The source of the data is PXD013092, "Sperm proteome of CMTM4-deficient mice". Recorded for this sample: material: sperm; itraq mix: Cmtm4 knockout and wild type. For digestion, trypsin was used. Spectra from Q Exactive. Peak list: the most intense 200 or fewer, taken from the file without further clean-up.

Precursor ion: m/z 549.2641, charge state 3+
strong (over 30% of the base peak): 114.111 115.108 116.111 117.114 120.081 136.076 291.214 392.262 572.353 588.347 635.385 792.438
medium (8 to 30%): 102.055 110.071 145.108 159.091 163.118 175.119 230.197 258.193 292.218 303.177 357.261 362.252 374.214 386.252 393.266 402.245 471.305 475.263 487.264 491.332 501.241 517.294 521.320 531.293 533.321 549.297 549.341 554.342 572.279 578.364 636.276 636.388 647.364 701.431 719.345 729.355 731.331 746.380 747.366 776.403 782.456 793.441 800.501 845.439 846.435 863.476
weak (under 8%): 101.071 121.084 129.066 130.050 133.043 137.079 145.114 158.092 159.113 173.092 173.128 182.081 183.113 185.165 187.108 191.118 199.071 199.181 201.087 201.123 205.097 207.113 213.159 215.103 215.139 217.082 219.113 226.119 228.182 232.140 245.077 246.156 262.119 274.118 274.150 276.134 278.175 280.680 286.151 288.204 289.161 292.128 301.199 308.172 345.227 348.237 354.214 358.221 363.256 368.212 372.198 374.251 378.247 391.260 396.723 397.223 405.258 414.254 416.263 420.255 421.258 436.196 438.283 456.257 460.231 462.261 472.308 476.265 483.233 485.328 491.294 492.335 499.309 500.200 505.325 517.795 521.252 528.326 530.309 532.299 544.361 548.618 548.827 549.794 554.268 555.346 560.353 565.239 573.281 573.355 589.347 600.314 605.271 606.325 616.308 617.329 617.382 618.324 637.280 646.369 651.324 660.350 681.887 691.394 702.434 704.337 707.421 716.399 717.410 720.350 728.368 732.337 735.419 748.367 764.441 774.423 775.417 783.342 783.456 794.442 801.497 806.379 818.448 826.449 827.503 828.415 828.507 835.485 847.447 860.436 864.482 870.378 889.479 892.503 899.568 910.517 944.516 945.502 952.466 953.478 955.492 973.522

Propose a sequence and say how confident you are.
[iTRAQ4plex]-IQFNESFAEM[Oxidation]NR (0.99)

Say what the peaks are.
Imm-Q (101.071); Imm-E (102.055); reporter ion (114.111); reporter ion (115.108); reporter ion (116.111); reporter ion (117.114); Imm-F (120.081); Imm-F isotope (121.084); intact tag (145.108); y1-NH3 (158.092); y1 (175.119); a1 (230.197); b1 (258.193); y4-H2O^2+ (274.118); y2 (289.161); y3-CH4SO (372.198); b2 (386.252); y3 (436.196); y4-CH4SO (501.241); a3 (505.325); b3 (533.321); y4 (565.239); y5-CH4SO (572.279); y5-CH4SO isotope (573.281); y5 (636.276); y5 isotope (637.280); b4 (647.364); y6-CH4SO (719.345); y6-CH4SO isotope (720.350); b5 (776.403); y6 (783.342); y7-CH4SO (806.379); y7 (870.378)

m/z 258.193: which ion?
The peak at m/z 258.193 is the ion b1, which here means the first residue (I), charge 1+.

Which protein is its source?
Cytochrome c oxidase subunit 4 isoform 1, mitochondrial (Cox4i1, P19783), residues 84 to 95.

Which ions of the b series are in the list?
b1, b2, b3, b4 and b5.